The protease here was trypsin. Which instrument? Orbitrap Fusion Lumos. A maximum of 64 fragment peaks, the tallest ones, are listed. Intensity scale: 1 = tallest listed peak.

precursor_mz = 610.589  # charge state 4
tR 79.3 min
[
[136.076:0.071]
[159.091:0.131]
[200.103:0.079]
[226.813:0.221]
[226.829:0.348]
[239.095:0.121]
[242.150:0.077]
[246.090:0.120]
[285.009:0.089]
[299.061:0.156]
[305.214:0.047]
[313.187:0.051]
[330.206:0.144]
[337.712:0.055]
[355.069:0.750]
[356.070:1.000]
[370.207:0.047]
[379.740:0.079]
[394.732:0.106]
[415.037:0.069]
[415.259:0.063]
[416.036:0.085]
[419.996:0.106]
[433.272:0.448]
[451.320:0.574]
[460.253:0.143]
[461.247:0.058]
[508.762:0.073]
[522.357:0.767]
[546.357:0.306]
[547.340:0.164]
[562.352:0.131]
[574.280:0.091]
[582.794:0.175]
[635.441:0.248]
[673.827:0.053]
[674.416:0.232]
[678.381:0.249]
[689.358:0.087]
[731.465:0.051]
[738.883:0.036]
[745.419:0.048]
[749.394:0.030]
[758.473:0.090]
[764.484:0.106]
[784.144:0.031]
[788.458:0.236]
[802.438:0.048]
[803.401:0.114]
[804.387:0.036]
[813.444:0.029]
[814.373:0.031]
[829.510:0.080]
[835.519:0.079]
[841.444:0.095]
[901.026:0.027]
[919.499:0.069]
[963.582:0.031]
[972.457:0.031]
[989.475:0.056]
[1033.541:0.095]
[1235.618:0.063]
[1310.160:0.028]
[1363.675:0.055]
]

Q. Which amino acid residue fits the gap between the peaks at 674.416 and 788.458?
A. Here the gap is 114.042, a match for asparagine (N) with its residue mass of 114.043.

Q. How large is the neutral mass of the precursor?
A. The neutral mass is 2438.327 Da, from (m/z − 1.00728) × 4.

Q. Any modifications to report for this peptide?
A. Yes. The peptide carries the following: a TMTpro tag on the N-terminus and a TMTpro tag on K16.

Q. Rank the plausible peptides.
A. (tmtpro)-QLQNMNMAQLQAEIAK(tmtpro) [99%]

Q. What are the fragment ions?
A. 522.357 -> y2 | 451.320 -> y1 | 433.272 -> b1 | 546.357 -> b2 | 635.441 -> y3 | 788.458 -> b4 | 674.416 -> b3 | 764.484 -> y4 | 1033.541 -> b6 | 835.519 -> y5 | 919.499 -> b5 | 1235.618 -> b8 | 1363.675 -> b9 | 313.187 -> int. AQL | 370.207 -> int. QLQ | 305.214 -> tag ion | 963.582 -> y6